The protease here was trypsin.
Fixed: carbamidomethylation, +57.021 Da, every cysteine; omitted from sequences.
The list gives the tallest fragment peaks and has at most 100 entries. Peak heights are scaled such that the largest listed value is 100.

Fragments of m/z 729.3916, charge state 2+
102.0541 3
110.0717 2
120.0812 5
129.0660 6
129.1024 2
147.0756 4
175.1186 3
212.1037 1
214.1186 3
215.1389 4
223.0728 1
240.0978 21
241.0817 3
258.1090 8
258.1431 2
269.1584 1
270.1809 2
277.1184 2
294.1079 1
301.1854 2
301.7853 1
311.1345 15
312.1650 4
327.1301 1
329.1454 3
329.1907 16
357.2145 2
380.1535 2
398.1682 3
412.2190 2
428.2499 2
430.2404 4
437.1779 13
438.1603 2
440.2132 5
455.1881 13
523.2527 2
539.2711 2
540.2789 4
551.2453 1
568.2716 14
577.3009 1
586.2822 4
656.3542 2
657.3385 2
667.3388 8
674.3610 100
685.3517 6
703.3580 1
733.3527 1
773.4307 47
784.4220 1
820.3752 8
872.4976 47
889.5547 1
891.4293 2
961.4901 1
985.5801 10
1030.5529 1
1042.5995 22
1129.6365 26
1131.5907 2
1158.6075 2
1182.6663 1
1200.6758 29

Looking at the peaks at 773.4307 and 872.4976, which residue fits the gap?
The difference is 99.0669, which corresponds to valine (V), residue mass 99.0684.

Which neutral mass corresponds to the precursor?
Applying (m/z − 1.00728) × 2 yields 1456.769 Da.

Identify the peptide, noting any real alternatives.
EQASGLVVPFTPGR, probability 0.99

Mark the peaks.
102.0541 a1; 120.0812 immonium F; 175.1186 y1; 240.0978 b2-H2O; 241.0817 b2-NH3; 258.1090 b2; 258.1431 internal SGL; 270.1809 internal GLV; 311.1345 b3-H2O; 312.1650 y3-NH3; 329.1454 b3; 329.1907 y3; 357.2145 internal SGLV; 398.1682 b4-H2O; 430.2404 y4; 455.1881 b5-H2O; 568.2716 b6-H2O; 586.2822 b6; 656.3542 y6-H2O; 657.3385 y6-NH3; 667.3388 b7-H2O; 674.3610 y6; 685.3517 b7; 773.4307 y7; 784.4220 b8; 872.4976 y8; 985.5801 y9; 1042.5995 y10; 1129.6365 y11; 1182.6663 y12-H2O; 1200.6758 y12

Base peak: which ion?
The peak at m/z 674.3610 is assigned to y6, which represents the last 6 residues (PFTPGR), charge 1+.